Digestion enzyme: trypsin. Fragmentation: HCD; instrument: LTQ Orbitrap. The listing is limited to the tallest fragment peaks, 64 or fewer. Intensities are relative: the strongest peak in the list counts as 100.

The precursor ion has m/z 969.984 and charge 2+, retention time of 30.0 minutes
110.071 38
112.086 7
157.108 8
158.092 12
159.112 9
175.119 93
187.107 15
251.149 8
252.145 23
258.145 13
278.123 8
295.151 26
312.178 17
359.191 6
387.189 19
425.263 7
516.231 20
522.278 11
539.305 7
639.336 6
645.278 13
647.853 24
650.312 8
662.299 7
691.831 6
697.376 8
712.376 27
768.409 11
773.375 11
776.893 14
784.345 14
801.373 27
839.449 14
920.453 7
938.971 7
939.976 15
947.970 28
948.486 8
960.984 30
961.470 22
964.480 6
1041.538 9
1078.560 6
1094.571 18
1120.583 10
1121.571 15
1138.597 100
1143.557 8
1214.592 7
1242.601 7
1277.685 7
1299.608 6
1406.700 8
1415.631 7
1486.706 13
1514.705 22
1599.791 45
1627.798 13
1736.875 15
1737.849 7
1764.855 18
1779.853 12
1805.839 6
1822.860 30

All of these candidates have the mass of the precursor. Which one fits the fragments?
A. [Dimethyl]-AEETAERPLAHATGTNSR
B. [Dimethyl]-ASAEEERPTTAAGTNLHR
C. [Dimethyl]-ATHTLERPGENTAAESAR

[Dimethyl]-ASAEEERPTTAAGTNLHR, candidate B. Ion types: b and y; matched: 3 for A, 25 for B and 5 for C.

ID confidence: strong
Peak assignments: 175.119 -> y1 +R | 312.178 -> y2 +H | 425.263 -> y3 +L | 539.305 -> y4 +N | 697.376 -> y6 +GT | 768.409 -> y7 +A | 839.449 -> y8 +A | 1041.538 -> y10 +TT | 1138.597 -> y11 +P | 647.853 -> y12++ +R | 712.376 -> y13++ +E | 776.893 -> y14++ +E | 920.453 -> y17++ +SAE | 187.107 -> b2 +[Dimethyl]-AS | 258.145 -> b3 +A | 387.189 -> b4 +E | 516.231 -> b5 +E | 645.278 -> b6 +E | 801.373 -> b7 +R | 1242.601 -> b12 | 1299.608 -> b13 +G | 650.312 -> b13++ | 1514.705 -> b15 +TN | 1627.798 -> b16 +L | 1764.855 -> b17 +H | 157.108 -> y1-H2O | 158.092 -> y1-NH3 | 295.151 -> y2-NH3 | 522.278 -> y4-NH3 | 1120.583 -> y11-H2O | 1121.571 -> y11-NH3 | 1277.685 -> y12-NH3 | 639.336 -> y12-NH3++ | 1406.700 -> y13-NH3 | 1822.860 -> y17-NH3 | 784.345 -> b7-NH3 | 691.831 -> b14-H2O++ | 159.112 -> a2 | 359.191 -> a4 | 773.375 -> a7 | 1486.706 -> a15 | 1599.791 -> a16 | 960.984 -> precursor-H2O++ | 961.470 -> precursor-NH3++ | 251.149 -> internal LH | 110.071 -> H immonium | 112.086 -> R-NH3 immonium